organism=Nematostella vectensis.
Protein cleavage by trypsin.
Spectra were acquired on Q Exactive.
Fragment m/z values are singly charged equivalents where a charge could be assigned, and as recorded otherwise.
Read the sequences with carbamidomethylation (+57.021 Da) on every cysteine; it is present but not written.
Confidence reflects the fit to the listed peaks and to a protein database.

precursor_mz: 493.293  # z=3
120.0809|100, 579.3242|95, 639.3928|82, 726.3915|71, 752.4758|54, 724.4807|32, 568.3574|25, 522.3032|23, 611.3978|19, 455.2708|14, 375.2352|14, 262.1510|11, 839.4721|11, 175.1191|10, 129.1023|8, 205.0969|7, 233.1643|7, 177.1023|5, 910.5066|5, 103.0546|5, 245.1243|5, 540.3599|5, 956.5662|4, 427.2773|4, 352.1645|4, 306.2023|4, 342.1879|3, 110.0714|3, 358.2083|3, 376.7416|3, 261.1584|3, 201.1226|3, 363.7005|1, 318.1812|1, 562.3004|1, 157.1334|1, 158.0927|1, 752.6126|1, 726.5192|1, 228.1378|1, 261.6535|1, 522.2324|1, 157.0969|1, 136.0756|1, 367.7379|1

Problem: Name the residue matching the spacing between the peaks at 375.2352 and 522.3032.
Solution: Difference 147.0680, in line with phenylalanine (F) (residue mass 147.0684).

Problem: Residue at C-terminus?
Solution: That is arginine (R).

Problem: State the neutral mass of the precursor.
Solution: Take the m/z, subtract 1.00728, multiply what remains by 3, and you get 1476.857 Da.

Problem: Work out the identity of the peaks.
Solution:
m/z 175.1191: y1
m/z 262.1510: y2
m/z 375.2352: y3
m/z 522.3032: y4
m/z 261.6535: y4^2
m/z 579.3242: y5
m/z 726.3915: y6
m/z 363.7005: y6^2
m/z 839.4721: y7
m/z 910.5066: y8
m/z 342.1879: b3
m/z 455.2708: b4
m/z 228.1378: b4^2
m/z 568.3574: b5
m/z 639.3928: b6
m/z 752.4758: b7
m/z 376.7416: b7^2
m/z 956.5662: b9
m/z 158.0927: y1-NH3
m/z 245.1243: y2-NH3
m/z 358.2083: y3-NH3
m/z 562.3004: y5-NH3
m/z 367.7379: b7-H2O^2
m/z 427.2773: a4
m/z 540.3599: a5
m/z 611.3978: a6
m/z 724.4807: a7
m/z 177.1023: FG-CO internal
m/z 201.1226: LS internal
m/z 205.0969: FG internal
m/z 233.1643: LF-CO internal
m/z 261.1584: LF internal
m/z 318.1812: LFG internal
m/z 352.1645: FGF internal
m/z 120.0809: immonium F

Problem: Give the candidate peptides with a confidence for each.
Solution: RQGILALFGFLSR, probability 99%

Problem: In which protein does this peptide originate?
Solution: Protein TEX261 (NEMVEDRAFT_v1g226179, A7RGW6), residues 178 to 190.

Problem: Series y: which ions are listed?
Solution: y1, y2, y3, y4, y5, y6, y7 and y8.

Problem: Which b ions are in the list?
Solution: b3, b4, b5, b6, b7 and b9.